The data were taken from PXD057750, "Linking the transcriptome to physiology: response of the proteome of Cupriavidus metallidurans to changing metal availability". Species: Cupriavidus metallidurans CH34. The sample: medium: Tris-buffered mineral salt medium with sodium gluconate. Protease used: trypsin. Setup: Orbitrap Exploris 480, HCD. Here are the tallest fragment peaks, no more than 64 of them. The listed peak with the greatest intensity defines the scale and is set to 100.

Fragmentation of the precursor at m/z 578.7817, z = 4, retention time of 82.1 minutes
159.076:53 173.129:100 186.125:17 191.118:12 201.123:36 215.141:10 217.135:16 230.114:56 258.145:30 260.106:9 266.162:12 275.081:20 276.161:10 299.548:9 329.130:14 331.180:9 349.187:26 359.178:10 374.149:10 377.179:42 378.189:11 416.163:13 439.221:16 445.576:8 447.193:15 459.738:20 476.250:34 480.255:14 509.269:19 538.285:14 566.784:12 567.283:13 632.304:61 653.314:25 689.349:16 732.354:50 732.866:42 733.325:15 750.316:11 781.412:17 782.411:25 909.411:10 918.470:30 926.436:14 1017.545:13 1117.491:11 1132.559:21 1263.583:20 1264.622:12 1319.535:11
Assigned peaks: 276.161 y(2), 439.221 y(3), 538.285 y(4), 653.314 y(5), 781.412 y(6), 918.470 y(7), 459.738 y(7)(2+), 1017.545 y(8), 509.269 y(8)(2+), 1132.559 y(9), 566.784 y(9)(2+), 378.189 y(9)(3+), 1263.583 y(10), 632.304 y(10)(2+), 732.354 y(12)(2+), 159.076 b(2), 230.114 b(3), 377.179 b(4), 476.250 b(5), 750.316 b(7), 258.145 y(2)-H2O, 359.178 b(4)-H2O, 349.187 a(4), 173.129 internal SI-CO, 201.123 internal SI, 260.106 internal VC[Carbamidomethyl], 266.162 internal HK, 275.081 internal C[Carbamidomethyl]N, 374.149 internal VC[Carbamidomethyl]N, 447.193 internal SIMD, 480.255 internal DVHK, 567.283 y(9)(2+) 13C
Candidates:
  TGAFVC[Carbamidomethyl]NVSIMDVHKDVYEK (confident)
Elemental formula: C101H158N26O32S2 | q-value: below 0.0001 | Protein: Ornithine cyclodeaminase (OCD) (ocd, Q1LPC4) | Location: 247-266 | Observed mass: 2311.098 Da